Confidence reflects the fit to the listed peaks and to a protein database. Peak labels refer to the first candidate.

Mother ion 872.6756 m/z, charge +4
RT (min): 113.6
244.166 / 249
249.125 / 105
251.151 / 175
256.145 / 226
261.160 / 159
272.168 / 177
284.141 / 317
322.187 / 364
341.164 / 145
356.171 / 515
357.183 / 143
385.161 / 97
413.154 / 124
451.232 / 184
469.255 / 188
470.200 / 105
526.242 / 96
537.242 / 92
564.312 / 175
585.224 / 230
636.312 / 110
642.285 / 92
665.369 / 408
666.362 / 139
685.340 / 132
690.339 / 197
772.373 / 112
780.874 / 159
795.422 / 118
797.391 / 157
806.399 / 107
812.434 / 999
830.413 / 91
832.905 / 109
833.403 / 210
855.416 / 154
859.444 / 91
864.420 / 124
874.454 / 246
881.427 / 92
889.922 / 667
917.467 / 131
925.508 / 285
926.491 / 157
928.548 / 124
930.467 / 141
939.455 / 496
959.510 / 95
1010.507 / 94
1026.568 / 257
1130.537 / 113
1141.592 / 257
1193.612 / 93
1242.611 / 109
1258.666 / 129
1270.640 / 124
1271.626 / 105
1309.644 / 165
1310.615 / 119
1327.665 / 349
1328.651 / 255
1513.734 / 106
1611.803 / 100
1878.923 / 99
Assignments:
y2 +FR	322.187
y3 +E	451.232
y4 +L	564.312
y5 +T	665.369
y6 +F	812.434
y7 +L	925.508
y8 +T	1026.568
y9 +D	1141.592
y10 +E	1270.640
y11 +G	1327.665
y12 +W	1513.734
y14++ +VP	855.416
b3 +FAH	356.171
b4 +L	469.255
b6 +SE	685.340
b7 +S	772.373
b11	1242.611
b12++ +H	690.339
b14++ +VD	797.391
b15++ +A	832.905
b16++ +N	889.922
b17++ +V	939.455
y11-H2O	1309.644
y11-NH3	1310.615
b17-H2O++	930.467
int(FT)	249.125
int(HL)	251.151
int(PW-CO)	256.145
int(LF)	261.160
int(PW)	284.141
int(PWG)	341.164
b15++ M+1	833.403
Possible sequences:
1. FAHLSESLDEIHVDANVPWGEDTLFTLEFR, confident
PTMs: none
Formula: C159H231N39O50
Theoretical neutral mass: 3486.6732 Da
Error: +0.0 ppm
Matched intensity: 66%
From protein: Fascin (A0A8R2M300)
Organism: Bombyx mori
Neutral mass: 3486.673 Da
Stretches of unproven order: F1-H3, S5-E6, L8-I11, V13-D14, F29-R30

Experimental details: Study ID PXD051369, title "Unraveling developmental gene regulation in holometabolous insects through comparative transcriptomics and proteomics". The biological source of the sample is Bombyx mori. Sample conditions: material: whole animal; time: egg, freshly laid (white); stage: egg. The peptides result from digestion with trypsin. The mass spectrometer used was Orbitrap Exploris 480, with HCD as the fragmentation method.